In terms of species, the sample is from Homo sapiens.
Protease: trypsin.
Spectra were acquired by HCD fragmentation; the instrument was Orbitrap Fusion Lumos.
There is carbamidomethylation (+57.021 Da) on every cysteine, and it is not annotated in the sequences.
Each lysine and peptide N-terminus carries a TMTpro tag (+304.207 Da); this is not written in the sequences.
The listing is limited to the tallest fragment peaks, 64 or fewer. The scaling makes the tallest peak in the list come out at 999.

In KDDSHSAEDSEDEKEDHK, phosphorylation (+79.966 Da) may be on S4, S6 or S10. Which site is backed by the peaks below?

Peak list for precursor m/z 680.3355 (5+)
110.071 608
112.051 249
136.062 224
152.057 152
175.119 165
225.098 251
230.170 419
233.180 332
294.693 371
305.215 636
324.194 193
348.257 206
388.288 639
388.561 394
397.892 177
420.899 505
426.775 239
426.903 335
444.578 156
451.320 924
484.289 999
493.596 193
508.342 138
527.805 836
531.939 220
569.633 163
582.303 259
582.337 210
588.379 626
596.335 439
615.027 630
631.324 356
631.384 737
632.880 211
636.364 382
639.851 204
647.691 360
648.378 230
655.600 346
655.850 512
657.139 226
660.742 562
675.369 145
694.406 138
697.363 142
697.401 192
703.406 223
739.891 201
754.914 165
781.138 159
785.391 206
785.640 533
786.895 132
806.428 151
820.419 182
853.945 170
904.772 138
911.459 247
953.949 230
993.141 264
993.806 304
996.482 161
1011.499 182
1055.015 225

Ion evidence (b6+++ at 426.903, b9+++ at 531.939 and b6++ at 639.851) fits S10, not S6. Putting the modification on S10 matches b6+++ at 426.903, b4++ at 527.805 and b5++ at 596.335; putting it on S4 does not. The modified residue is S10: KDDSHSAEDS(ph)EDEKEDHK.

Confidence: secure, 99%
Peak identities:
110.071 → imm H
225.098 → int(SH)
294.693 → y2++
305.215 → cleaved tag
397.892 → b5+++
426.775 → b2++
426.903 → b6+++
451.320 → y1
484.289 → b3++
493.596 → b8+++
527.805 → b4++
531.939 → b9+++
588.379 → y2
596.335 → b5++
632.880 → y5++
639.851 → b6++
660.742 → parent-H3PO4^5
675.369 → b7++
697.401 → y6++
703.406 → y3
739.891 → b8++
754.914 → y7++
853.945 → y9-H3PO4++
911.459 → y10-H3PO4++
953.949 → b12-H3PO4++
1011.499 → y12-H3PO4++
1055.015 → y13-H3PO4++